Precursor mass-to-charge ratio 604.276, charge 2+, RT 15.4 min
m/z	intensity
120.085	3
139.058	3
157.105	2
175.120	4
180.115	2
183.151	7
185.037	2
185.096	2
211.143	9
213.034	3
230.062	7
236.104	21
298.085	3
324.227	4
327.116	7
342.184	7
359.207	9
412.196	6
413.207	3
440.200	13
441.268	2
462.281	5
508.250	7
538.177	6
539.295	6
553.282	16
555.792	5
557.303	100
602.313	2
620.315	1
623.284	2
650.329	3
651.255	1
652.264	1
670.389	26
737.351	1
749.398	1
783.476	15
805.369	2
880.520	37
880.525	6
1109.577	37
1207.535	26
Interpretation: S[+79.9663]C[+57.0215]PLLPTPSR [very likely]
Elemental formula: C48H83N14O18PS
Monoisotopic mass: 1206.5468 Da
Matched intensity: 58%
Bond coverage: 6 of 9
Precursor neutral mass: 1206.537 Da
Interpreted peaks: 175.120 [y1]; 359.207 [y3]; 557.303 [y5]; 670.389 [y6]; 783.476 [y7]; 880.525 [y8]; 538.177 [b4]; 651.255 [b5]; 342.184 [y3-NH3]; 539.295 [y5-H2O]; 230.062 [b2-H3PO4]; 327.116 [b3-H3PO4]; 440.200 [b4-H3PO4]; 553.282 [b5-H3PO4]; 650.329 [b6-H3PO4]; 183.151 [PL-CO internal]; 211.143 [PL internal]; 324.227 [PLL internal]

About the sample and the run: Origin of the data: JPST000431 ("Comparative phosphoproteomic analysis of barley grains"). Sample conditions: organism: Hordeum vulgare; material: seed embryo; extract: phosphopeptide enrichment (HAMMOC). Proteolysis was carried out with trypsin. Acquisition was done on TripleTOF 5600.